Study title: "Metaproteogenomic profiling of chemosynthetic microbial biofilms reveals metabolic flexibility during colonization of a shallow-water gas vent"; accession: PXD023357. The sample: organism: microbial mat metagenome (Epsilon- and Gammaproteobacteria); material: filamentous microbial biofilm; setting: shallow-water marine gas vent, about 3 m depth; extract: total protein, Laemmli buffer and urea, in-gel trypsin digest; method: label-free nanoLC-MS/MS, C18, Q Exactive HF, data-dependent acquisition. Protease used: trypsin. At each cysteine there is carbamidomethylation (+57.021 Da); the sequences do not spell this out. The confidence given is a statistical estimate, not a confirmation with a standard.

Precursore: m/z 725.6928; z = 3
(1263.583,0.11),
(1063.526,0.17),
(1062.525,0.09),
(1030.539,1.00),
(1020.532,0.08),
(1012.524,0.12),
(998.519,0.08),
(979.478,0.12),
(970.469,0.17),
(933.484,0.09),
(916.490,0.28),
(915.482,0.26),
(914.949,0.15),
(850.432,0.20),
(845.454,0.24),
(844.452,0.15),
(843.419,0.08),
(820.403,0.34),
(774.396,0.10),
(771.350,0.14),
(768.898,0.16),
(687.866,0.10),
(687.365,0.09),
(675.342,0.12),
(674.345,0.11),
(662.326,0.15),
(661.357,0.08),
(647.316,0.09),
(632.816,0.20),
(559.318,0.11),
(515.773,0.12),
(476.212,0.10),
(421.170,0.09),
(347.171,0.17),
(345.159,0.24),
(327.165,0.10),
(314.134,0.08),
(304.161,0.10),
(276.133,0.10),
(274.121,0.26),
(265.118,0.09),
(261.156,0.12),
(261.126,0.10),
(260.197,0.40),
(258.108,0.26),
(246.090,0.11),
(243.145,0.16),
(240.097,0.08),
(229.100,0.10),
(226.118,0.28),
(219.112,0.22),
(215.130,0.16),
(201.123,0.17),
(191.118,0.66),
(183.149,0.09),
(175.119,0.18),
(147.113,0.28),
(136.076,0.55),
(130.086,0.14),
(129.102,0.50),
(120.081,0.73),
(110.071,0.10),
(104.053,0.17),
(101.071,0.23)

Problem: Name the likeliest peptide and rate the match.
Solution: AFQEYYTNKPLGSATEDLK
Certainty: very high

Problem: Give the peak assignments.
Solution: {"101.07": "immonium Q", "120.08": "immonium F", "129.10": "y1-H2O", "130.09": "y1-NH3", "136.08": "immonium Y", "147.11": "y1", "191.12": "a2", "219.11": "b2", "240.10": "int(QE-H2O)", "243.15": "int(NK)", "258.11": "int(QE)", "260.20": "y2", "265.12": "int(YT)", "276.13": "int(FQ)", "347.17": "b3", "421.17": "int(QEY)", "476.21": "b4", "515.77": "y10^2", "687.37": "y13^2", "687.87": "y13^2 M+1", "768.90": "y14^2", "820.40": "y8", "850.43": "y15^2", "914.95": "y16^2", "915.48": "y9-H2O", "916.49": "y9-H2O M+1", "933.48": "y9", "970.47": "y17-NH3^2", "1012.52": "y10-H2O", "1030.54": "y10"}

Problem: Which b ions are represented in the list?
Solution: b2, b3 and b4.

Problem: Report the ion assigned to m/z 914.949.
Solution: m/z 914.949 is assigned as y16^2, that is, the last 16 residues (EYYTNKPLGSATEDLK), charge 2+.